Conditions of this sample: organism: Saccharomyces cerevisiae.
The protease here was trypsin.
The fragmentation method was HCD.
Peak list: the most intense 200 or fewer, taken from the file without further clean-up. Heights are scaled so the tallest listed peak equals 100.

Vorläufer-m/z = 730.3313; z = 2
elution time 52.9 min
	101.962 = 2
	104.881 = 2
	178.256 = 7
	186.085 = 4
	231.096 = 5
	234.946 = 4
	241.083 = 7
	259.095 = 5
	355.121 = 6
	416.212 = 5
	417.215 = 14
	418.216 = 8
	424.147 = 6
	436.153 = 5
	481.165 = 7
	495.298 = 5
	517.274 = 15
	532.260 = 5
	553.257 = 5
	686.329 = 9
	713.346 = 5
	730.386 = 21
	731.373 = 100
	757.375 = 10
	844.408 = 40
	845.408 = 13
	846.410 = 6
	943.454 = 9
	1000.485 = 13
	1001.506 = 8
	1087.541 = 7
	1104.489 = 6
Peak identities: 686.329 y6, 757.375 y7 +A, 844.408 y8 +S, 1000.485 y10 +GV, 1087.541 y11 +S, 259.095 b2 +EE, 241.083 b2-H2O, 355.121 b3-H2O, 231.096 a2, 845.408 y8 isotope, 846.410 y8 2nd isotope
First choice: EENSGVSASSYTTK, probability 0.90
Mods: none | Monoisotopic mass: 1458.6474 Da | Precursor error: +0.4 ppm | Matched intensity: 33% | Backbone bonds with an ion: 6 of 13 | Measured neutral mass: 1458.648 Da